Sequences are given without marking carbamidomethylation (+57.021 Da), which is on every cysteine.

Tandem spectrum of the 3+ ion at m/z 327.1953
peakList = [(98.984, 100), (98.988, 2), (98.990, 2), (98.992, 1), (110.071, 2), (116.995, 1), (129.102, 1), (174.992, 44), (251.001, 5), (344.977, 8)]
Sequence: LLPSSHVAR
Confidence: 60%
Measured neutral mass: 978.564 Da
Annotation:
H immonium	110.071

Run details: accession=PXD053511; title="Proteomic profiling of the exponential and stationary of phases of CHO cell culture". Species sampled: Cricetulus griseus. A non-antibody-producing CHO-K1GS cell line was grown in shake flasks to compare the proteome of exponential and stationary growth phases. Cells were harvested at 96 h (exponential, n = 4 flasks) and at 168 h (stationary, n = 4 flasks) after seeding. Recorded for this sample: strain: CHO-K1GS (non-antibody producing); material: cell pellet; medium: CD FortiCHO with 4 mM L-glutamine; treatment: cycloheximide before harvest; dose: 100 µg/ml for 5 min; time: 96 h (exponential phase). Proteins were subjected to digestion with trypsin. Instrument and fragmentation method: Orbitrap Eclipse, HCD.